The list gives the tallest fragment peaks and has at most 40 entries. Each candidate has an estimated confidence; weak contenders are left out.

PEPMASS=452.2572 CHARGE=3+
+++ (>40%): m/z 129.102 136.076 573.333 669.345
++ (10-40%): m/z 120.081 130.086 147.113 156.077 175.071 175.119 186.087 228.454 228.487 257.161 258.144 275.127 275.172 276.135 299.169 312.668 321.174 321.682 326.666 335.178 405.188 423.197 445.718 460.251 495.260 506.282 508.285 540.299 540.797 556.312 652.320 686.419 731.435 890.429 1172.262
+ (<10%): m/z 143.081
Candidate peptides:
  KFQQHILGQQK, probability 0.99
Modifications: none
Theoretical neutral mass: 1353.7517 Da
Precursor mass error: -1.4 ppm
Matched intensity: 51%
Cleavages seen: 6 of 10
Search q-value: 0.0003
Observed mass: 1353.750 Da
Residues the ladder does not order: K1-F2, Q3-H5, G8-Q9
What each peak is: 147.113 (y1), 275.172 (y2), 460.251 (y4), 573.333 (y5), 686.419 (y6), 540.299 (y9^2+), 669.345 (b5), 335.178 (b5^2+), 540.797 (b9^2+), 129.102 (y1-H2O), 130.086 (y1-NH3), 257.161 (y2-H2O), 258.144 (y2-NH3), 556.312 (y5-NH3), 652.320 (b5-NH3), 326.666 (b5-NH3^2+), 299.169 (internal LGQ), 120.081 (immonium F)

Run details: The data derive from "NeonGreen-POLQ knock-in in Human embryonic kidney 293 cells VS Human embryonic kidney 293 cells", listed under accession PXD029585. Biological source: Homo sapiens. Sample details: strain: HEK-293T; material: nuclear extract; extract: mNeonGreen-Trap immunoprecipitation. Digestion: trypsin. How were the spectra acquired? On Orbitrap Exploris 480, using HCD.